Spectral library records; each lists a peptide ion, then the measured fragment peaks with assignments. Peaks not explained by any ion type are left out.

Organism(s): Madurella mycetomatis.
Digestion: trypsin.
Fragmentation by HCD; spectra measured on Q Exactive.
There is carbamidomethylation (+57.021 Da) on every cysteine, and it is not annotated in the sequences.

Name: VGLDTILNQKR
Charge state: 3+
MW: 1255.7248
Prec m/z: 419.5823
m/z	intensité	attribution
658.398	100.0	y5
545.316	49.3	y4
175.119	34.1	y1
143.118	33.9	int(GL-CO)
771.484	29.0	y6
987.552	28.4	y8
872.530	25.5	y7
171.113	19.5	int(GL)
187.144	16.7	int(TI-CO)
528.287	15.5	y4-NH3
217.082	12.6	int(DT)
641.372	11.8	y5-NH3
189.087	11.6	int(DT-CO)
312.155	10.8	int(LDT-H2O)
229.117	10.0	int(LD)
387.186	9.7	int(GLDT)
431.271	8.1	y3
201.123	7.1	int(LD-CO)
969.534	7.0	y8-H2O
215.139	6.6	int(TI)
286.189	5.9	y2-NH3
286.140	5.9	int(GLD)
228.133	5.7	int(LN)
157.097	5.5	b2
855.498	4.8	y7-NH3
329.701	4.8	y5^2
330.165	4.8	int(LDT)
199.072	4.0	int(DT-H2O)
243.109	4.0	int(NQ)
303.214	3.8	y2
158.092	3.5	y1-NH3
END
ID confidence: near certain